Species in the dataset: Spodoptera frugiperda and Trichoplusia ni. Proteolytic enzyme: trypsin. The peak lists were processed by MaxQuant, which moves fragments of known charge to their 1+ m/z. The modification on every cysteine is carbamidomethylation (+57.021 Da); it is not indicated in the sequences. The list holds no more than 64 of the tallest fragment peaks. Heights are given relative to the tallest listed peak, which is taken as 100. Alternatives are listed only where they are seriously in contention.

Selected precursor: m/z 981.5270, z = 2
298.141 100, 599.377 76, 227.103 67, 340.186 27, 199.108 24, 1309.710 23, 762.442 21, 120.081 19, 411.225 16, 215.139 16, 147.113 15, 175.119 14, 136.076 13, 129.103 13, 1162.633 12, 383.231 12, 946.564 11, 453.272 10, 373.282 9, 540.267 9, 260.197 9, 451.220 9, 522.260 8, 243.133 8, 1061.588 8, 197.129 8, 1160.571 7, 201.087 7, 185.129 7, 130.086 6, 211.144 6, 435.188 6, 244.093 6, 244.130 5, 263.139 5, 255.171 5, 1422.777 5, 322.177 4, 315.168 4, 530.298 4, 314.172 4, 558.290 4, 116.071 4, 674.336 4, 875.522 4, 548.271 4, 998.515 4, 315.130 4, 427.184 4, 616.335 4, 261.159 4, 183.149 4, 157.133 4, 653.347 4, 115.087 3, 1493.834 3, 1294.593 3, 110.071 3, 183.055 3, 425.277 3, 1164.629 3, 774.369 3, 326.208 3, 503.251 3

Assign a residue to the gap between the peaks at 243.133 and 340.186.
The separation is 97.053, consistent with proline (P) at residue mass 97.053.

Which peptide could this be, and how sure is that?
1. ELPEALFTDALYPELLK (prob. 99%)

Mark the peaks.
120.081: immonium F
129.103: y1-H2O
130.086: y1-NH3
136.076: immonium Y
147.113: y1
157.133: int. AL-CO
183.149: int. LP-CO
185.129: int. AL
199.108: int. PE-CO
201.087: int. EA
211.144: int. LP
215.139: a2
227.103: int. PE
243.133: b2
260.197: y2
261.159: int. LF
298.141: int. PEA
314.172: int. EAL
322.177: b3-H2O
340.186: b3
373.282: y3
411.225: int. LPEA
435.188: int. FTDA
451.220: b4-H2O
453.272: int. PELL
503.251: int. LYPE
522.260: b5-H2O
540.267: b5
558.290: int. PEALF
599.377: y5
653.347: b6
762.442: y6
875.522: y7
946.564: y8
1061.588: y9
1162.633: y10
1309.710: y11
1422.777: y12
1493.834: y13

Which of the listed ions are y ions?
y1, y2, y3, y5, y6, y7, y8, y9, y10, y11, y12 and y13.

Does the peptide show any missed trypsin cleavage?
None present.

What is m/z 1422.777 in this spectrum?
m/z 1422.777 corresponds to y12, i.e. the last 12 residues (LFTDALYPELLK), charge 1+.

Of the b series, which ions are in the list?
b2, b3, b5 and b6.